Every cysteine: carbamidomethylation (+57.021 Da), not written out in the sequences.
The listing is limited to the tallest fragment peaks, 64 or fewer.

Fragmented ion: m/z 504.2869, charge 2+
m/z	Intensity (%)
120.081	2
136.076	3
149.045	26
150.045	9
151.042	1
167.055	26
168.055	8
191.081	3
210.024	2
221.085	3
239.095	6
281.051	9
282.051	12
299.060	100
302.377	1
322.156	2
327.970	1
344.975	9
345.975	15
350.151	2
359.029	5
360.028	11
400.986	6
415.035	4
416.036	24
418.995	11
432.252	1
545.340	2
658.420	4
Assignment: YWLLVGTR
How sure: 90%
Modified residues: none | Formula: C49H74N12O11 | Monoisotopic mass: 1006.5600 Da | Mass error: -0.7 ppm | Matched intensity: 4% | Bonds covered: 3 of 7 | Neutral mass: 1006.559 Da | Order not shown by the fragments: Y1-W2, V5-R8
Identified fragments: 432.252 (y4+) | 545.340 (y5+) | 658.420 (y6+) | 350.151 (b2+) | 322.156 (a2+) | 136.076 (Imm-Y)

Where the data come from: Proteolytic enzyme: trypsin. Instrument for these spectra: Orbitrap Fusion. Charge deconvolution was applied to those fragments whose charge was readable.